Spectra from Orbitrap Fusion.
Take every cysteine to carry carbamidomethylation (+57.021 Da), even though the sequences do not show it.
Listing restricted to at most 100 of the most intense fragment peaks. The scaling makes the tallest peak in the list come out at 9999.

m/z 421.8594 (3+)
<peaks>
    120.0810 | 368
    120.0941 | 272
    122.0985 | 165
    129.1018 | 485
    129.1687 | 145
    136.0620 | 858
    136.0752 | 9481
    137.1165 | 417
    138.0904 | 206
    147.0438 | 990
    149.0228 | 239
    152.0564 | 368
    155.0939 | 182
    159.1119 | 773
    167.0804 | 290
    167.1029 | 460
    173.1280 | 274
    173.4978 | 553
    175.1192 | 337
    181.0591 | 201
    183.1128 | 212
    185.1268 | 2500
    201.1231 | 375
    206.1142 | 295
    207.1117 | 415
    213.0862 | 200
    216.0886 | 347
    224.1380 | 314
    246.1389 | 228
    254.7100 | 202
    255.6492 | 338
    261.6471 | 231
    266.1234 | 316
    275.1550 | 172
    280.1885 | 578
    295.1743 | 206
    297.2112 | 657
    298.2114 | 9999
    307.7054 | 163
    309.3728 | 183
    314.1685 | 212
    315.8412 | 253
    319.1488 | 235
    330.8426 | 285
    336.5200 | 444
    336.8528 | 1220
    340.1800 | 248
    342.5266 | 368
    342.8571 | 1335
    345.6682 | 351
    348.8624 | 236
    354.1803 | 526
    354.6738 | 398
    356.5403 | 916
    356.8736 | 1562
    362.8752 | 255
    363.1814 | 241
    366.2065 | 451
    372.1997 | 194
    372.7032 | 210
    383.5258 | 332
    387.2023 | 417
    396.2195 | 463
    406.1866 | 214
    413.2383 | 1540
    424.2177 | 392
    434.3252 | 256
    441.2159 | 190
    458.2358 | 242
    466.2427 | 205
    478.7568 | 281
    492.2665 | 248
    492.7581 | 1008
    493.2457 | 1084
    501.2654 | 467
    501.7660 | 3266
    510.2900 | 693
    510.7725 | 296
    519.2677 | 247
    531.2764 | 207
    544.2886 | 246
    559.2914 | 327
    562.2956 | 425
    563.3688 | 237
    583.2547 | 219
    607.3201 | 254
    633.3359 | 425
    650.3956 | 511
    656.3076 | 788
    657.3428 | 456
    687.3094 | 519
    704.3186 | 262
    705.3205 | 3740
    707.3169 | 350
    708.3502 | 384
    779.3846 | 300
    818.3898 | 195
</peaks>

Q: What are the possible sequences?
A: YGR(+10)AES(ph)PDLR(+10) (firm)

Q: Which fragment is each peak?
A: 185.1268 (y1); 298.2114 (y2); 413.2383 (y3); 510.2900 (y4); 255.6492 (y4 2+); 387.2023 (b3); 458.2358 (b4); 708.3502 (y6-H3PO4); 779.3846 (y7-H3PO4); 501.7660 (y9-H3PO4 2+); 441.2159 (b4-NH3); 656.3076 (b6-H3PO4); 213.0862 (internal-PD); 224.1380 (internal-GR(+10)); 295.1743 (internal-GR(+10)A); 424.2177 (internal-GR(+10)AE); 136.0752 (imm(Y))